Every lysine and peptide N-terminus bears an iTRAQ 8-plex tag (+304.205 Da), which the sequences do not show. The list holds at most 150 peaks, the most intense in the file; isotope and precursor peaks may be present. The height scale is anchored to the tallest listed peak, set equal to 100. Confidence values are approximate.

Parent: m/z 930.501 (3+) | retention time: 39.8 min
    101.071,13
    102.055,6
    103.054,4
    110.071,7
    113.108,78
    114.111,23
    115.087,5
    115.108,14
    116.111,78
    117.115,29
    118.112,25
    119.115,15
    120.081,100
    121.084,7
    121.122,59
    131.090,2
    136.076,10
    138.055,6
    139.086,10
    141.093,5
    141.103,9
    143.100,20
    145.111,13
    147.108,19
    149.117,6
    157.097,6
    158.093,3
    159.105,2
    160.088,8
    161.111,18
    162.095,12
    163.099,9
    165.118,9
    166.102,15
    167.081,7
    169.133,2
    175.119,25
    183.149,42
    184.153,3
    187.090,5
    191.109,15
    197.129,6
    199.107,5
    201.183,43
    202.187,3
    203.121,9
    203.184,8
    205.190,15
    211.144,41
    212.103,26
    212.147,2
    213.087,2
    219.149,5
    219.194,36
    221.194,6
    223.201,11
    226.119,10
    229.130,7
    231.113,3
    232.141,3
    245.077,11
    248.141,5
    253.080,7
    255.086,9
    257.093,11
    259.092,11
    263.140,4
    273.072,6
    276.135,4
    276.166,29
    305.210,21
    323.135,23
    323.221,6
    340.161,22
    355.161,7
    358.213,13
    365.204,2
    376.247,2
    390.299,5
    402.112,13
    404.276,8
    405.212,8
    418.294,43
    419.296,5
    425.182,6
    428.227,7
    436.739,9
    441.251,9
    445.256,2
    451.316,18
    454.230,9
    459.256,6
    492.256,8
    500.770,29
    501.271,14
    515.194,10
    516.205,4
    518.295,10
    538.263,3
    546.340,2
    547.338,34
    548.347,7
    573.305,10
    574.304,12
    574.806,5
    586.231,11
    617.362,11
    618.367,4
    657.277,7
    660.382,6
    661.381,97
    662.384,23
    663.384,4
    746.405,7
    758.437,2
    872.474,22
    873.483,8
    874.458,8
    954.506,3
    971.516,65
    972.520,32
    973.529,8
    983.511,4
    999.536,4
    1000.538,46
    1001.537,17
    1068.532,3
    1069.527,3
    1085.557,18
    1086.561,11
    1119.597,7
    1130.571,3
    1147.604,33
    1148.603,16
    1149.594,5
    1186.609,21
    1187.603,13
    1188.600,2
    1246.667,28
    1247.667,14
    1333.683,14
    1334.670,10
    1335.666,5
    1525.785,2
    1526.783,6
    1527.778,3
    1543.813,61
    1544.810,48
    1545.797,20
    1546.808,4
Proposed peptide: IENPNQFVPLFTNPQEVIETR (near certain, 99%)
Elemental formula: C119[13C]7H197N32[15N]O38; Order not shown by the fragments: P9-L10
Fragment annotation: 101.071: imm Q, 102.055: imm E, 113.108: tag reporter, 114.111: tag reporter, 115.108: tag reporter, 116.111: tag reporter, 117.115: tag reporter, 118.112: tag reporter, 119.115: tag reporter, 121.122: tag reporter, 158.093: y(1)-NH3, 169.133: internal-VP-CO, 175.119: y(1), 183.149: internal-PL-CO, 184.153: internal-PL-CO+i, 197.129: internal-VP, 211.144: internal-PL, 212.103: internal-NP, 212.147: internal-PL+i, 226.119: internal-PQ, 248.141: internal-QF-CO, 276.135: internal-QF, 276.166: y(2), 340.161: internal-PNQ, 355.161: internal-PQE, 358.213: internal-PLF, 390.299: a(1), 405.212: y(3), 418.294: b(1), 419.296: b(1)+i, 454.230: internal-PQEV, 518.295: y(4), 547.338: b(2), 573.305: internal-PLFTN, 617.362: y(5), 618.367: y(5)+i, 661.381: b(3), 662.384: b(3)+i, 663.384: b(3)+2i, 746.405: y(6), 758.437: b(4), 872.474: b(5), 873.483: b(5)+i, 874.458: y(7), 971.516: y(8), 972.520: y(8)+i, 973.529: y(8)+2i, 983.511: b(6)-NH3, 1000.538: b(6), 1001.537: b(6)+i, 1068.532: y(9)-NH3, 1069.527: y(9)-NH3+i, 1085.557: y(9), 1086.561: y(9)+i, 1130.571: b(7)-NH3, 1147.604: b(7), 1148.603: b(7)+i, 1186.609: y(10), 1187.603: y(10)+i, 1188.600: y(10)+2i, 1246.667: b(8), 1247.667: b(8)+i, 1333.683: y(11), 1526.783: y(13)-NH3, 1527.778: y(13)-NH3+i, 1543.813: y(13), 1544.810: y(13)+i

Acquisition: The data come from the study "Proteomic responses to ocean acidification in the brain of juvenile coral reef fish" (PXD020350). Taxonomy: Acanthochromis polyacanthus. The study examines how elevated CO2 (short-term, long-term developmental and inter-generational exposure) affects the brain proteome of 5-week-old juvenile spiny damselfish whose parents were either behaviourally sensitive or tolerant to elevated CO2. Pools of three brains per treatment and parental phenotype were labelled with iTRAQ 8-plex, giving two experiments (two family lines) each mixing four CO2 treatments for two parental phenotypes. Sample details: material: whole brain; time: juvenile, 5 weeks old; extract: protein, tryptic peptides, SCX fractionated; mixed channels: control and elevated CO2 (short-term, long-term, inter-generational) for sensitive and tolerant parental phenotypes. Proteolysis: trypsin. MS/MS acquired on Q Exactive HF.